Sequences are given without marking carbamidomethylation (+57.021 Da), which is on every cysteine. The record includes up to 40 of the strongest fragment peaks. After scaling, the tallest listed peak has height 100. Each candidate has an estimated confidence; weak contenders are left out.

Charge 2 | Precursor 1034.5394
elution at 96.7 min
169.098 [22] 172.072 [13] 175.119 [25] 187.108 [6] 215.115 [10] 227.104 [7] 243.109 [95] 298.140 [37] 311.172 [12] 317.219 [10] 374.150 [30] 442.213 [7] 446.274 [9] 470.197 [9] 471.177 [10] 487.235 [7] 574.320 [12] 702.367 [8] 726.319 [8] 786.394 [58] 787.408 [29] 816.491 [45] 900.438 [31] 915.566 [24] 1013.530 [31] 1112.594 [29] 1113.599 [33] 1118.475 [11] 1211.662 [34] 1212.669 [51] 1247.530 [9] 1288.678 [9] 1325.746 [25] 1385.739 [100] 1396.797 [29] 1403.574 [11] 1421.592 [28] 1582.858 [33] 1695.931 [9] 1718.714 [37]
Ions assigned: 172.072 = b2 | 215.115 = a3 | 243.109 = b3 | 317.219 = y3 | 374.150 = b4 | 487.235 = b5 | 574.320 = y6 | 726.319 = b8-H2O | 786.394 = y8 | 900.438 = y9 | 1013.530 = y10 | 1112.594 = y11 | 1113.599 = y11+i | 1211.662 = y12
Plausible peptides:
1. NGAMLGEAIVVLNPDAADGLK - secure, 99%
Modifications: none
Molecular formula: C89H150N24O30S
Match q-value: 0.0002
Precursor neutral mass: 2067.064 Da
Stretches of unproven order: N1-G2, G6-I9, P14-D15, A16-D18, G19-K21

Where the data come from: Sample: Microbacterium sp. Sample details: strain: HG3. The protein sample was treated with trypsin for digestion. Note that the instrument was Q Exactive HF.